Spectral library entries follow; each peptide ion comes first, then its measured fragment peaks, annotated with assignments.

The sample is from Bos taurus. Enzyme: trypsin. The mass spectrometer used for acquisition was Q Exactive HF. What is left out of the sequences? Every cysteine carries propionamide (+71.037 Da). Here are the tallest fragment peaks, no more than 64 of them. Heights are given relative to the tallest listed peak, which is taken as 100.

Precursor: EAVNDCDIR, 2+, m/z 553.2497
84.045 23 imm(E-H2O)
84.081 39
86.097 100 imm(L/I)
87.056 70 imm(N)
88.040 27 imm(D)
101.071 34
102.055 24 a1
103.465 11
110.072 22
118.279 11
119.588 11
129.066 19
129.102 69
130.087 24
136.076 20
147.113 62
157.061 35
158.092 21 y1-NH3
173.093 28 a2
174.086 28
175.119 38 y1
183.077 16 b2-H2O
186.088 19
190.205 12
201.087 40 b2
201.123 17
202.083 44
203.066 44
217.081 12
229.119 15
258.145 31
259.103 20
276.156 40
277.114 16
283.142 20
288.203 34 y2
301.150 16
303.565 38
364.914 15
376.212 12
385.205 11
387.185 37
388.144 15
405.196 33
417.951 13
430.652 12
479.227 12
518.281 69
527.259 16
535.241 13
547.280 20
577.284 14 y4
617.349 46
692.301 16 y5
718.394 60
791.352 22
806.351 35 y6
903.473 19
Reliability: 0.99

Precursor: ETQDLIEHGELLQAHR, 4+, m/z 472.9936
136.076 12
140.071 38
147.113 8
157.097 10
159.076 9
167.081 11
175.119 47 y1
185.093 29
185.165 25
195.075 11
199.180 42
201.124 34
203.102 9 a2
212.970 14
213.086 18 b2-H2O
223.155 9
227.175 15
229.118 11
244.093 10
267.108 10
275.660 8
312.177 15 y2
312.683 10 y5²⁺
319.172 14
323.134 16
328.180 10
345.224 22
383.215 47 y3
384.214 8
432.256 100
435.234 12
437.215 10 int. IEHG
456.170 12 b4-H2O
462.255 8 y8²⁺
494.246 20 y4-NH3
511.274 60 y4
530.784 41 y9²⁺
531.328 89
547.951 11
586.303 12 y10-H2O²⁺
595.302 10 y10²⁺
595.814 8
624.360 9 y5
644.409 61
645.401 15
651.856 11 y11²⁺
652.347 11
655.353 31
673.366 38
679.342 16
696.317 11
717.416 42
737.429 12 y6
744.437 23
772.429 72
830.492 14
857.512 9
885.509 40
887.528 8
905.403 9
907.445 8
923.501 13 y8
937.962 8
1018.480 12
Reliability: 0.99

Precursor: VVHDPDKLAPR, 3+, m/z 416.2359
102.055 18
104.053 7
110.072 37 imm(H)
115.891 6
116.071 9
120.081 72
128.082 9
129.102 100
130.087 16
130.097 7
136.075 45
147.113 33
155.081 9
157.134 9
159.077 23
165.102 31
171.149 35 a2
175.119 64 y1
185.165 9
186.088 12
199.145 8 b2
237.135 12
244.126 12
244.166 16
253.093 65
258.145 8
259.108 9
272.170 18 y2
276.134 28
303.557 9
319.161 12
343.210 25 y3
352.158 9
374.613 9
389.734 11 y7-H2O²⁺
398.738 46 y7²⁺
421.180 9
438.207 13
451.229 24 b4
456.293 24 y4
485.346 10
524.780 27 y9²⁺
532.274 12
556.383 41
584.389 13 y5
618.293 11
644.301 8
645.331 7
733.413 10
795.269 11
796.466 28 y7
797.481 9
911.504 9 y8
1148.505 9
Reliability: 0.99

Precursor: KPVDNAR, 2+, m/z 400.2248
70.066 14 imm(P)
71.702 4
75.409 5
84.081 100 imm(K-NH3)
101.108 7 a1
106.231 4
126.690 4
129.102 15
169.133 6
175.119 7 y1
212.971 12
220.026 5
226.155 5 b2
280.470 4
286.269 4
332.349 4
336.178 27 y6²⁺
360.199 5 y3
391.220 8 prec-H2O²⁺
391.711 15 prec-NH3²⁺
475.227 8 y4
574.294 11 y5
671.347 49 y6
799.662 5
Reliability: 0.99